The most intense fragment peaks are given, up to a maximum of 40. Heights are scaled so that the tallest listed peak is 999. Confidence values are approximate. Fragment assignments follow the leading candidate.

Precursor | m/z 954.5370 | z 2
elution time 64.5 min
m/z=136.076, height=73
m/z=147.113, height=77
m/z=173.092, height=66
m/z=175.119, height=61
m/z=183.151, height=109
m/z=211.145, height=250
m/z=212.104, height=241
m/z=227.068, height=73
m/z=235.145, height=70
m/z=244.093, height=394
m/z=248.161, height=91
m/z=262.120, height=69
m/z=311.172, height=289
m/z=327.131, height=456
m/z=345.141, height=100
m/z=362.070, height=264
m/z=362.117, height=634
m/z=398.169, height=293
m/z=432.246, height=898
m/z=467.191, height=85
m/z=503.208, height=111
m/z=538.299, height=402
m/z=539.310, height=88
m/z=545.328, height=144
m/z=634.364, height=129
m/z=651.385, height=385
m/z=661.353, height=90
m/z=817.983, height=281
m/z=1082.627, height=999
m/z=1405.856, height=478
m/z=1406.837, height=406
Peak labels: 147.113 y1, 173.092 internal TA, 183.151 internal PI-CO, 211.145 internal PI, 212.104 internal PN, 227.068 b2-NH3, 244.093 b2, 248.161 y2, 311.172 internal PNV, 327.131 b3-H2O, 345.141 b3, 398.169 b4-H2O, 432.246 y4, 503.208 b5, 538.299 internal PNVNL, 545.328 y5, 651.385 internal PNVNLI, 1082.627 y10, 1405.856 y13
Candidate peptides: {"DQTASPIIPNVNLIPSTK": "90%"}
Modified residues: none
Chemical formula: C84H142N22O28
Error: +12.1 ppm
Intensity explained: 72%
Backbone bonds with an ion: 8 of 17
Protein match: Ubiquitin domain-containing protein (DDB_G0269462, Q55DZ2)
Protein positions: 237-254
Species: Dictyostelium discoideum
Neutral mass: 1907.059 Da

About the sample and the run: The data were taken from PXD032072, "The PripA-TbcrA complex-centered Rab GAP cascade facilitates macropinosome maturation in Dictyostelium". The sample originates from Dictyostelium discoideum. The enzyme used for digestion was trypsin. Fragmentation was carried out by HCD, with Q Exactive as the instrument.